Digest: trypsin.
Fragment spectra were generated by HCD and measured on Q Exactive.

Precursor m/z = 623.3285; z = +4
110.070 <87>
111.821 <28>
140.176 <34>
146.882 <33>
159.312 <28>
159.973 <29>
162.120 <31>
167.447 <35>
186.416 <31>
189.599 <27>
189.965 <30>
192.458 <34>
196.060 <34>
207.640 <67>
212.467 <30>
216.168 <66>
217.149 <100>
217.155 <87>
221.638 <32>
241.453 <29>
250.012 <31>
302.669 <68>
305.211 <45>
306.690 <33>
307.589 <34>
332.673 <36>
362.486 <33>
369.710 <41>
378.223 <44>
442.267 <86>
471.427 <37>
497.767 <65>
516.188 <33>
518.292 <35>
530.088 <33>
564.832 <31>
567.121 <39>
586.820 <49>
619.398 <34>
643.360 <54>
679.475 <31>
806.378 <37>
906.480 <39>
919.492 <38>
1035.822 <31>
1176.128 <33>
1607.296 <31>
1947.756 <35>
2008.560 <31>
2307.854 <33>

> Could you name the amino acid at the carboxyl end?
R (arginine).

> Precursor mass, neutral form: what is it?
By the relation M = (m/z − 1.00728) × 4, M is 2489.285 Da.

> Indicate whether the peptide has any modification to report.
Yes: a TMTpro tag on the N-terminus, phosphorylation on S5 and a TMTpro tag on K12.

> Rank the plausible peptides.
[TMTpro]-HLGGS[Phospho]QQLLHNK[TMTpro]QEGR, probability 0.99

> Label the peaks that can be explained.
H immonium (110.07), b1++ (221.64), whole tag (305.21), b3++ (306.69), b5-H3PO4++ (369.71), b1+ (442.27), b7-H3PO4++ (497.77), y6++ (518.29), y7++ (586.82), y8++ (643.36), y14-H3PO4++ (919.49)

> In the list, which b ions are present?
b1 and b3.